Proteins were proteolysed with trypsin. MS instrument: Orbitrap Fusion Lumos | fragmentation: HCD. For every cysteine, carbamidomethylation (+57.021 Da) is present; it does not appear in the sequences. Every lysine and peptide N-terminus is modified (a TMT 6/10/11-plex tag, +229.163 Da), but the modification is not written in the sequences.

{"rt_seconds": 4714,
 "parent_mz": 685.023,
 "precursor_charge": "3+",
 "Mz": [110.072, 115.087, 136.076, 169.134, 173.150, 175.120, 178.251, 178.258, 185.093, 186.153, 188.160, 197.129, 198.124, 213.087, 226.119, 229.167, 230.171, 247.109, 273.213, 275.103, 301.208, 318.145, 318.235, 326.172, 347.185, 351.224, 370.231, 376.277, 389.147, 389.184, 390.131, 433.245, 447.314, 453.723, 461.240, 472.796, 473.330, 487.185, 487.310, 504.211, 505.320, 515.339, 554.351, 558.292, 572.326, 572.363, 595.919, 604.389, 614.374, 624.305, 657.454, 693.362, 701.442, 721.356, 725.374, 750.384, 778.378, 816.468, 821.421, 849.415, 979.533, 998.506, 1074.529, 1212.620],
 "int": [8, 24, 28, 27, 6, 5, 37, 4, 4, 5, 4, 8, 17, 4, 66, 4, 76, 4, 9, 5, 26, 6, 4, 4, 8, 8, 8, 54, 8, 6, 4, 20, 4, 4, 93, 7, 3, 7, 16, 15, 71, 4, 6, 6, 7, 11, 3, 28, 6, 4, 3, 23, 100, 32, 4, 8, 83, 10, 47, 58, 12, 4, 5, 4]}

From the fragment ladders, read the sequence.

The neutral mass calculated from the precursor m/z 685.023 and charge 3+ is 2052.047 Da.

y ladder as read from the C-terminus, with water plus a proton (19.018) as the base:
y1 376.277: +357.259 = K(+229.16)
y2 505.320: +129.043 = E
y3 604.389: +99.069 = V
y4 701.442: +97.053 = P
y5 816.468: +115.026 = D
y6 979.533: +163.065 = Y
Delta (MH+ - last y): 1073.52 = a gap, not read here

b series, read from the N-terminus, starting from a proton (1.007):
b1 301.208: +300.201 = A with the terminal +229.16
b2 461.240: +160.032 = C(+57.02)
b3 558.292: +97.052 = P
b4 721.356: +163.064 = Y
b5 778.378: +57.022 = G
b6 849.415: +71.037 = A
b8 1074.529: +225.114 = maybe P + Q; order not shown

Putting the steps together: ACPYGA(225.114 Da)YDPVEK. This is not a full sequence.

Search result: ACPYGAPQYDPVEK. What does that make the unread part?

Gap 225.114 -> PQ (225.111)
The whole peptide comes to 2052.039 Da, against 2052.047 measured.

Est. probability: 0.99
Peak identities:
Y immonium	136.076
internal PV-CO	169.134
internal DP-CO	185.093
internal PV	197.129
internal PQ-CO	198.124
internal DP	213.087
internal PQ	226.119
tag ion	230.171
a1	273.213
b1	301.208
internal PYG	318.145
internal PVE	326.172
y4 2+	351.224
y1	376.277
internal PQY	389.184
a2	433.245
b2	461.240
y2-H2O	487.310
internal PQYD	504.211
y2	505.320
b3	558.292
y3	604.389
a4	693.362
y4	701.442
b4	721.356
a5	750.384
b5	778.378
y5	816.468
a6	821.421
b6	849.415
y6	979.533
b8	1074.529